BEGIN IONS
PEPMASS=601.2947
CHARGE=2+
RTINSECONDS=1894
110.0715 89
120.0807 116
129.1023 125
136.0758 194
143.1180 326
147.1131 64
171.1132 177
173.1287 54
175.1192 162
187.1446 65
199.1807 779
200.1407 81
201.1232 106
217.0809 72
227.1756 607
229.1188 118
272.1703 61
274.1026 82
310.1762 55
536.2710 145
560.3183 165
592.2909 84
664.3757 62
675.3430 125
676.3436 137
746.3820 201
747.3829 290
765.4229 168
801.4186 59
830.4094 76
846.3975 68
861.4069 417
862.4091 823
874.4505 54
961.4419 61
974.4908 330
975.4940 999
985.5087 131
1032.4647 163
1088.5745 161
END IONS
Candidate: TDGYTFQLTR
Conf.: 0.90
Modifications: none
Calculated mass: 1200.5775 Da
Share of listed intensity explained: 13%
Precursor neutral mass: 1200.575 Da
Residues the ladder does not order: T1-D2, F6-T9
Ions assigned:
Imm-F 120.08
Imm-Y 136.08
y1+ 175.12
b2+ 217.08
b3+ 274.10
p-H2O++ 592.29
y5+ 664.38
y6+ 765.42
y8+ 985.51
Further peaks fit a co-eluting peptide: ILIDADSGLQR [z=2] - b2+ 227.18, y6+ 675.34, y7+ 746.38, y8+ 861.41, y9+ 974.49

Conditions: The sample analysed here came from Scophthalmus maximus. Recorded for this sample: material: liver lipid droplets; time: 48 hours post-injection; treatment: PBS injection (control). Proteolysis: trypsin. Instrument and fragmentation method: Q Exactive HF, HCD.